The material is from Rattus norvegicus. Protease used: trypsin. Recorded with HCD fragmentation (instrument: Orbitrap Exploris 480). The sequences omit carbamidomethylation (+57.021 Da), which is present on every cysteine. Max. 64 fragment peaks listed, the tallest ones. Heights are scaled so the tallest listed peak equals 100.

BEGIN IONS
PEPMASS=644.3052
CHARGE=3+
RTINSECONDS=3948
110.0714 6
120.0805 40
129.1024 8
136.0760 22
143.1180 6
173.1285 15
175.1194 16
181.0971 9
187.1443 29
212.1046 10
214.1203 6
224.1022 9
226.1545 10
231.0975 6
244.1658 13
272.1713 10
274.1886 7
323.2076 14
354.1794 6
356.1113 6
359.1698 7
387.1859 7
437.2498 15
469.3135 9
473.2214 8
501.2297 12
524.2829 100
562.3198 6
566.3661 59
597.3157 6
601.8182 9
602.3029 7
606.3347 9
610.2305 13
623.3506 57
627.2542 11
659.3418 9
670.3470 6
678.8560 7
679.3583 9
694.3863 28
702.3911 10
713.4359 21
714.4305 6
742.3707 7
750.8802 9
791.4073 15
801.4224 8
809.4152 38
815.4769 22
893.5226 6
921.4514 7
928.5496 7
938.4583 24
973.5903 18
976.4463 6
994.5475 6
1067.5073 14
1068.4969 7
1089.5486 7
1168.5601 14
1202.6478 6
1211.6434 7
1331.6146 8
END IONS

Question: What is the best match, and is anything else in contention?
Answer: GGVSAEVYTEEDAVSYVR
Confidence: confident
Competing matches: none

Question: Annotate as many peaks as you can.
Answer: 136.0760 -> imm. Y, 175.1194 -> y1, 214.1203 -> b3, 231.0975 -> TE internal, 274.1886 -> y2, 354.1794 -> b5-H2O, 387.1859 -> VSAE internal, 437.2498 -> y3, 501.2297 -> b6, 524.2829 -> y4, 623.3506 -> y5, 694.3863 -> y6, 791.4073 -> y7-H2O, 809.4152 -> y7, 938.4583 -> y8, 1067.5073 -> y9, 1168.5601 -> y10, 1331.6146 -> y11

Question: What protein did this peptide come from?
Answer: cAMP-dependent protein kinase type I-beta regulatory subunit (Prkar1b, P81377), residues 98 to 115 (shared; other genes: 1).

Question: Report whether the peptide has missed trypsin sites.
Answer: Zero missed sites.

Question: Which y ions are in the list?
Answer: y1, y2, y3, y4, y5, y6, y7, y8, y9, y10 and y11.